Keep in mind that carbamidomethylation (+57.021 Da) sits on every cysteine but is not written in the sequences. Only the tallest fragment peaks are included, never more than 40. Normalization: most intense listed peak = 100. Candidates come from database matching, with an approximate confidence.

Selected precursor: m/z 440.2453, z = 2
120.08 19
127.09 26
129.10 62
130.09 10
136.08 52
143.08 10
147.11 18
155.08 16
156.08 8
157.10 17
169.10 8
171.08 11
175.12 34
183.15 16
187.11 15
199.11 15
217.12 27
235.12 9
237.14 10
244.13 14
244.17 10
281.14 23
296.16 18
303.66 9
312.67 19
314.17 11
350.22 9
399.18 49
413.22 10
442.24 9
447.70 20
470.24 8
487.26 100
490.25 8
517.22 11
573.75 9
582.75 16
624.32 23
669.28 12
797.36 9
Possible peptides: {"[Carbamyl]-LVHPASGR": "85%", "another sequence or form": "15%"}
Error: +4.3 ppm
Intensity explained: 37%
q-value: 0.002
Measured neutral mass: 878.476 Da
Order not shown by the fragments: P4-G7
Peak annotations:
487.26 y(5)
129.10 a(1)
175.12 y(1)
624.32 y(6)
312.67 y(6)^2
157.10 b(1)
244.13 y(5)^2
303.66 y(6)-H2O^2
470.24 y(5)-NH3

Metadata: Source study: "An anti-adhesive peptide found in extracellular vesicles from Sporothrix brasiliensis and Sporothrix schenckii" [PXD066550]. Species of origin: Sporothrix sp. EVs lyophilized, bead-lysed in 8 M urea, reduced (DTT), alkylated (iodoacetamide), trypsin-digested, stage-tip desalted; nanoLC C18 90-min gradient on Orbitrap Exploris 480, DDA with HCD. Proteins were digested with trypsin. Tandem mass spectra were obtained on Orbitrap Exploris 480 by means of HCD fragmentation.